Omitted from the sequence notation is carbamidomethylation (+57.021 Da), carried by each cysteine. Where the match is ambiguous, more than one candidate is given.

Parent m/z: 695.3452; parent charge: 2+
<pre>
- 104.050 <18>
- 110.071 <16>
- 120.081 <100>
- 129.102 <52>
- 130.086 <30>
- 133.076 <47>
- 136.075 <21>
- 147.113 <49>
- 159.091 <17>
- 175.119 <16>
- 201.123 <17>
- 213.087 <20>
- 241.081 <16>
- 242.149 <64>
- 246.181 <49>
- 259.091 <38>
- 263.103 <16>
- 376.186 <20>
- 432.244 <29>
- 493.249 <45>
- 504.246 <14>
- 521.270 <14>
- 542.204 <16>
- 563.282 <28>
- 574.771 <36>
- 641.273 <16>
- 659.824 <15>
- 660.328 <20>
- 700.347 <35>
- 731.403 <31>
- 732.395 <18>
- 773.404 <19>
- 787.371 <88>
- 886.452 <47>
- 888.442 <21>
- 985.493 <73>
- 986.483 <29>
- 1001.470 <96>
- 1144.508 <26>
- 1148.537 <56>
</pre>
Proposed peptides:
1. AGLFDVSHMGEVK (0.99)
Calculated mass: 1388.6758 Da; Precursor error: +0.0 ppm; Share of listed intensity explained: 66%; Source protein: Aminomethyltransferase (gcvT, A0ABN3ZFM5); Protein's organism: Bacillus atrophaeus; Neutral mass: 1388.676 Da; Residues whose order the peaks leave open: G2-L3, G10-E11
Assignments: {"147.113": "y1", "246.181": "y2", "432.244": "y4", "563.282": "y5", "700.347": "y6", "787.371": "y7", "886.452": "y8", "1001.470": "y9", "1148.537": "y10", "574.771": "y10++", "659.824": "y12++", "242.149": "b3", "504.246": "b5", "1144.508": "b11", "129.102": "y1-H2O", "130.086": "y1-NH3", "263.103": "internal FD", "376.186": "internal LFD", "104.050": "imm. M", "110.071": "imm. H", "120.081": "imm. F", "660.328": "y12++ iso1"}

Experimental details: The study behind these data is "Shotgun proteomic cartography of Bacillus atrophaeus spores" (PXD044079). Taxonomy: Bacillus atrophaeus ATCC 9372. Protease for the digest: trypsin. The data come from Q Exactive HF.